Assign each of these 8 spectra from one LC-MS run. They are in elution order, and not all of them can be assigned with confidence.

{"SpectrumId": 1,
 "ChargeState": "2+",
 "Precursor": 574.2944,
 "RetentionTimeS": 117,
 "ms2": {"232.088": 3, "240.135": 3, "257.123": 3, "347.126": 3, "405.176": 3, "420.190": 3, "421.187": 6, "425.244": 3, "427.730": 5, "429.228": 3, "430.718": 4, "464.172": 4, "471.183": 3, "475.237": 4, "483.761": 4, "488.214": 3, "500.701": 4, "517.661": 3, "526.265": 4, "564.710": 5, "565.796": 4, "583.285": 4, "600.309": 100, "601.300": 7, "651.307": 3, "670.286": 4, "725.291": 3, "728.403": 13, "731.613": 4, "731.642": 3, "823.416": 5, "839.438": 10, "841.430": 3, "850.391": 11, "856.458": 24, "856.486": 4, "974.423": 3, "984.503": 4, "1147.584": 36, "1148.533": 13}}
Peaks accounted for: y6+ at 600.309; y7+ +K at 728.403; y8+ +Q at 856.458; y9+ +Q at 984.503; b3+ +YQQ at 420.190; y6-NH3+ at 583.285; y8-NH3+ at 839.438; y9-H2O++ at 483.761; precursor+ at 1147.584; QQ internal at 257.123
Likeliest peptide: YQQKPGSSPR, probability 85%
PTMs: none
Bonds covered: 4 of 9
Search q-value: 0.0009
Order not fixed by the main ion series: P5-R10

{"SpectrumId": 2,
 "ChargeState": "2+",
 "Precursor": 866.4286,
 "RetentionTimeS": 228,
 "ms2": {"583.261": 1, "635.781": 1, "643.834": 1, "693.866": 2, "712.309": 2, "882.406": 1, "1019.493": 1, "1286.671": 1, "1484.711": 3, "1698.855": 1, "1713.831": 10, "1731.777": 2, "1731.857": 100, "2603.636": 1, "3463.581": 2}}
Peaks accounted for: y11+ at 1286.671; y11++ at 643.834; b5+ at 583.261; b6+ +E at 712.309; b8+ +GL at 882.406; b9+ +H at 1019.493; b11++ +NH at 635.781; b13+ +LT at 1484.711; precursor+ at 1731.857
Likeliest peptide: C(+57.02)SVVHEGLHNHLTTK, probability 90%
PTMs: carbamidomethylation on C1
Bonds covered: 7 of 14
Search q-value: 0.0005
Order not fixed by the main ion series: C1-V4, G7-L8, N10-H11, L12-T13, T14-K15

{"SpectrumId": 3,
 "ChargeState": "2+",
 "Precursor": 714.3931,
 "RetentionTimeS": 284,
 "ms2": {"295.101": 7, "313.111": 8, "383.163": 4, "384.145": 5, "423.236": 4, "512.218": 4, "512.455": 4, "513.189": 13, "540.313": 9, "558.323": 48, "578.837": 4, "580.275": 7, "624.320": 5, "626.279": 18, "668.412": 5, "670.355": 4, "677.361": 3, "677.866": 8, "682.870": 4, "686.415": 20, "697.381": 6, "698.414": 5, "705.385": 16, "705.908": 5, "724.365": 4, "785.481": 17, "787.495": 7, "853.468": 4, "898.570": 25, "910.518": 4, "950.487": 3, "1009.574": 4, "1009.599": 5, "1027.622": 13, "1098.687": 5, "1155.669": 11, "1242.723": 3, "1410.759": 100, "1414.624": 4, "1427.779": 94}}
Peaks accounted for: y6+ at 558.323; y7+ +K at 686.415; y8+ +V at 785.481; y9+ +L at 898.570; y10+ +E at 1027.622; y12+ +GA at 1155.669; y13+ +S at 1242.723; y6-H2O+ at 540.313; y7-H2O+ at 668.412; y10-H2O+ at 1009.599; b3-NH3+ at 313.111; b4-H2O+ at 383.163; b4-NH3+ at 384.145; b5-H2O+ at 512.218; b5-NH3+ at 513.189; b6-NH3+ at 626.279; b7-H2O+ at 724.365; b9-NH3+ at 950.487; precursor-H2O++ at 705.385; precursor+ at 1427.779
Likeliest peptide: (+57.02)-QSGAELVKPGASVK, probability 30%

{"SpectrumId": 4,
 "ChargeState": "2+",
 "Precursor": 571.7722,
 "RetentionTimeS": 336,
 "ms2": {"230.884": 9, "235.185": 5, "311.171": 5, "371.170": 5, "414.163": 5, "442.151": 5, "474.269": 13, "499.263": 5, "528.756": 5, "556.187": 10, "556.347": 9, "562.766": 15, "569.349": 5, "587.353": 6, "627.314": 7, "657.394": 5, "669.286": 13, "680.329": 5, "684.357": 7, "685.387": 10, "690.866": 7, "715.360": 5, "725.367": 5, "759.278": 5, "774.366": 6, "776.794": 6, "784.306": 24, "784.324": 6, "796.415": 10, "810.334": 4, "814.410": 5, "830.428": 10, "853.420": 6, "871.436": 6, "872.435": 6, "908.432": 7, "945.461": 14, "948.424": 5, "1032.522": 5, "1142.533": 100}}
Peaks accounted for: y4+ at 474.269; y5+ +L at 587.353; y7+ +EN at 830.428; y8+ +D at 945.461; b4+ at 442.151; b6+ +NL at 669.286; b7+ +D at 784.306; y5-H2O+ at 569.349; y6-NH3+ at 684.357; a4+ at 414.163; precursor-H2O++ at 562.766
Likeliest peptide: QS(-18.01)DENLDLAR, probability 85%
PTMs: dehydration on S2
Bonds covered: 6 of 9
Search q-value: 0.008
Protein: Lon protease homolog, mitochondrial (Lonp1, Q8CGK3)
Order not fixed by the main ion series: Q1-S2, L8-R10

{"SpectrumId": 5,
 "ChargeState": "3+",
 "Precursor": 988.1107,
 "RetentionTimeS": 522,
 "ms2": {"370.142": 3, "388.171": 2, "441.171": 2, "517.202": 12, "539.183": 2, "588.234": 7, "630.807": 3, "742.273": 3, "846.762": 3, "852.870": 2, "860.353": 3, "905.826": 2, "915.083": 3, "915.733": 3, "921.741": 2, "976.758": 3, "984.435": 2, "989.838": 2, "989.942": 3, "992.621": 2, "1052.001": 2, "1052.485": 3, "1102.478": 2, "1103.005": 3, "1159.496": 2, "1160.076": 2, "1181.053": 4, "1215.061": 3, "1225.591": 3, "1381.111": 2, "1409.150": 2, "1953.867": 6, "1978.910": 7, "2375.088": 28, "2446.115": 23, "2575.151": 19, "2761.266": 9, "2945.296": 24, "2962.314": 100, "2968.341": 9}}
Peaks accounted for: y17++ at 1052.001; y20+ +GNT at 2375.088; y21+ +A at 2446.115; y22+ +E at 2575.151; y23+ +W at 2761.266; y23++ at 1381.111; b4+ at 517.202; b5+ +A at 588.234; b8+ +GNT at 860.353; b15++ at 852.870; y21-NH3++ at 1215.061; b7-NH3+ at 742.273; precursor+ at 2962.314
Likeliest peptide: SNWEAGNTFTC(+57.02)SVLHEGLHNH(+57.02)HTEK, probability 10%; else SNWEAGNTFTC(+57.02)SVLHEGLHNHH(+57.02)TEK, probability 10%; else SNWEAGNTFTC(+57.02)SVLHEGLH(+57.02)NHHTEK, probability 10%
Localization is not certain.

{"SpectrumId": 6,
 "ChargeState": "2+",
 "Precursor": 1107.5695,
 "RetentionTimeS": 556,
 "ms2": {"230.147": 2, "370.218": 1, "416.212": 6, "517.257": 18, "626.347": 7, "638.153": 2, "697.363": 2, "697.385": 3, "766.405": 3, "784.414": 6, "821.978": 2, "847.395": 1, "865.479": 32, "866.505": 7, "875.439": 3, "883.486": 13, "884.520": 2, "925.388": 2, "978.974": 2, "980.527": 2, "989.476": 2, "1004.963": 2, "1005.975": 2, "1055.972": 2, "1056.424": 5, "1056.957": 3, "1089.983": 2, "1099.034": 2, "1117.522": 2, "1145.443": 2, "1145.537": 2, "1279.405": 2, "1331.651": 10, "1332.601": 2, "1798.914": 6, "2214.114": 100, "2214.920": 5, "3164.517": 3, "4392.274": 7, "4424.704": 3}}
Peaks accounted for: y5+ at 517.257; y9+ at 875.439; y10+ +N at 989.476; y14+ at 1331.651; y19+ at 1798.914; y21++ +GT at 978.974; b4+ at 416.212; b6+ +PI at 626.347; b7+ +A at 697.385; b8+ +S at 784.414; b9+ +V at 883.486; b10+ +P at 980.527; b8-H2O+ at 766.405; b9-H2O+ at 865.479; a2+ at 230.147; precursor-NH3++ at 1099.034; precursor+ at 2214.114
Likeliest peptide: (+57.02)-TVGTPIASVPGSTNTGTVPGSEK, probability 40%

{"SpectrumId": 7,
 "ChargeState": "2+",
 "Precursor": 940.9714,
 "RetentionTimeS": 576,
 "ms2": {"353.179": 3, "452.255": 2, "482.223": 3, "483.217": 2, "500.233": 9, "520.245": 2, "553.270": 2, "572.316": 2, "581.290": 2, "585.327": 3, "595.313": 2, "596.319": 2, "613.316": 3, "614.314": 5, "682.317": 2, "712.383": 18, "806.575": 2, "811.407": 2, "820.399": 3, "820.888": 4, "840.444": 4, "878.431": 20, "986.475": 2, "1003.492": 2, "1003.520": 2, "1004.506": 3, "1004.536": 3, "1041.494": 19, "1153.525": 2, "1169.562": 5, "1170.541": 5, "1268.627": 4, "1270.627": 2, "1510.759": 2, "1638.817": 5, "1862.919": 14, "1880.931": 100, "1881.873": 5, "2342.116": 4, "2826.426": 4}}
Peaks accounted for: y4+ at 553.270; y5+ +E at 682.317; y7+ +PV at 878.431; y8+ +Y at 1041.494; y9+ +Q at 1169.562; y10+ +V at 1268.627; y12+ +EL at 1510.759; y13+ +Q at 1638.817; b4+ at 500.233; b5+ +L at 613.316; b6+ +V at 712.383; b7+ +Q at 840.444; b8+ +Y at 1003.520; y13-NH3++ at 811.407; b3-H2O+ at 353.179; b4-H2O+ at 482.223; b4-NH3+ at 483.217; b5-H2O+ at 595.313; b8-NH3+ at 986.475; a5+ at 585.327; precursor+ at 1880.931
Likeliest peptide: ELQELVQYPVEH(+57.02)PDK, probability 45%; else ELQELVQYPVEHPD(+57.02)K, probability 25%
Localization is not certain.

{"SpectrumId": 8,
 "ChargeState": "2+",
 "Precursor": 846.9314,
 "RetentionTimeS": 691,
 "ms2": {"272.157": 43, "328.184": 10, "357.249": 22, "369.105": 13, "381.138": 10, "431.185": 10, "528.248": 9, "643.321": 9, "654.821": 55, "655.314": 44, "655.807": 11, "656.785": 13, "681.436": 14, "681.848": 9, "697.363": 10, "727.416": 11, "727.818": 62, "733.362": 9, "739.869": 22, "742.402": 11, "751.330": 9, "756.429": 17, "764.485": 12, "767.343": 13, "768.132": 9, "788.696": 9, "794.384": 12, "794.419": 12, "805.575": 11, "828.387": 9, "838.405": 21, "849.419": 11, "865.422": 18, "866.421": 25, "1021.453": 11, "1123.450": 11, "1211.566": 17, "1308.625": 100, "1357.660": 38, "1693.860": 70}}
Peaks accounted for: y7+ at 865.422; y11+ at 1211.566; y12+ +P at 1308.625; y12++ at 654.821; y14++ +GL at 739.869; b3+ +TLG at 272.157; y6-NH3+ at 751.330; precursor-NH3++ at 838.405
Likeliest peptide: TLGLPTGSTPLGC(+57.02)YQK, probability 85%
PTMs: carbamidomethylation on C13
Bonds covered: 5 of 15
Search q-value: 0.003
Protein: Glucosamine-6-phosphate deaminase 1 (Gnpda1, O88958)
Order not fixed by the main ion series: T1-L2, T6-T9, P10-K16

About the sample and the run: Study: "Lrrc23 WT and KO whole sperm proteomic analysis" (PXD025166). The analysed material came from Mus musculus. Conditions of this sample: material: sperm; genotype: Lrrc23 knockout; extract: urea lysate, trypsin digest. Digestion: trypsin. Instrument: timsTOF Pro.